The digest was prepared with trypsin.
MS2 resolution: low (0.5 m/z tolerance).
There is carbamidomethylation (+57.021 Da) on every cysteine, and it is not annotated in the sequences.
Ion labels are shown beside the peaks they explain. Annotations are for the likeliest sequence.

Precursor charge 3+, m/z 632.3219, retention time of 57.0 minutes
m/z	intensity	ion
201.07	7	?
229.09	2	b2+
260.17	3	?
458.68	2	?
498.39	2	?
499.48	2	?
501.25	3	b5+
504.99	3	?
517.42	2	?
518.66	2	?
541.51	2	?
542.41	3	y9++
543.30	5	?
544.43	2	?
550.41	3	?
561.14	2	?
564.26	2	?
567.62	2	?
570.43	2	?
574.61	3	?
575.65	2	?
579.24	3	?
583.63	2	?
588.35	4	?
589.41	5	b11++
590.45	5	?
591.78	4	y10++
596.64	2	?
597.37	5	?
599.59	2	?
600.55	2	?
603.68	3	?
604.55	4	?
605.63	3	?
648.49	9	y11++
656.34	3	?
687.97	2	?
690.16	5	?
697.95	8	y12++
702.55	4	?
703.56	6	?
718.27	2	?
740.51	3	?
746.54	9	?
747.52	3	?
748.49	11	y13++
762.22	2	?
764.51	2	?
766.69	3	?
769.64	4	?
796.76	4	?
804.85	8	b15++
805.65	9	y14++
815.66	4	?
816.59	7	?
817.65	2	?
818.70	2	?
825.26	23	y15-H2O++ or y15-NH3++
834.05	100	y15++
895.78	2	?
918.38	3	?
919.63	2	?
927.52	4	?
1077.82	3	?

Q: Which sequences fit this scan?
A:
1. DIGNTVIVVEHDEDAIR (99%)

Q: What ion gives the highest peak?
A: mz=834.05; ion=y15++; description=the last 15 residues (GNTVIVVEHDEDAIR), charge 2+

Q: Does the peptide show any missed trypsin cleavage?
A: Missed sites: 0.

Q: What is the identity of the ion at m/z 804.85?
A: The ion at m/z 804.85 is b15++, corresponding to the first 15 residues (DIGNTVIVVEHDEDA), charge 2+.